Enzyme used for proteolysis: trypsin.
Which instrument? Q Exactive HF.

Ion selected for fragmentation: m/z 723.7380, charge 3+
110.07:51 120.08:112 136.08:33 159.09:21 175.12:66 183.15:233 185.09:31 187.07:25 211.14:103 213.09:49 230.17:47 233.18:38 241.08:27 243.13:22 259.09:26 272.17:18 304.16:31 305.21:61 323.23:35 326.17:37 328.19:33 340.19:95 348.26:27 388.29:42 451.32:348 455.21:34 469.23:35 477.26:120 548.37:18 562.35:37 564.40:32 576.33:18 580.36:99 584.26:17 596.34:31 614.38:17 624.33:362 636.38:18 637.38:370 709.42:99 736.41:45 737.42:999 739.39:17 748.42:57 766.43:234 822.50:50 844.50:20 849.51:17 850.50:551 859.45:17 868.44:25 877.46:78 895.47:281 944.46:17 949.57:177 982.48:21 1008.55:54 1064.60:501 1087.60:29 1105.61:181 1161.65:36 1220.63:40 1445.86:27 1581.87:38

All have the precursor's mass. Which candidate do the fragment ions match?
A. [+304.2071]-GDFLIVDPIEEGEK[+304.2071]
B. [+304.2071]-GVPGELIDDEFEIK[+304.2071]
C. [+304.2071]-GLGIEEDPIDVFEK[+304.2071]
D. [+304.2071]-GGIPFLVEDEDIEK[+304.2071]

It is A, [+304.2071]-GDFLIVDPIEEGEK[+304.2071]. Number of matched b and y ions: 15 for A, 2 for B, 3 for C and 2 for D.

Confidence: confident
Matched peaks: 451.32 (y1); 580.36 (y2); 637.38 (y3); 766.43 (y4); 895.47 (y5); 1008.55 (y6); 1105.61 (y7); 1220.63 (y8); 477.26 (b2); 624.33 (b3); 737.42 (b4); 850.50 (b5); 949.57 (b6); 1064.60 (b7); 1161.65 (b8); 562.35 (y2-H2O); 748.42 (y4-H2O); 877.46 (y5-H2O); 1087.60 (y7-H2O); 596.34 (a3); 709.42 (a4); 822.50 (a5); 183.15 (internal PI-CO); 185.09 (internal DP-CO); 187.07 (internal EG); 211.14 (internal PI); 213.09 (internal DP); 241.08 (internal EE-H2O); 243.13 (internal IE); 259.09 (internal EE); 326.17 (internal DPI); 328.19 (internal IVD); 340.19 (internal PIE); 455.21 (internal DPIE); 469.23 (internal PIEE); 120.08 (imm. F); 305.21 (intact tag)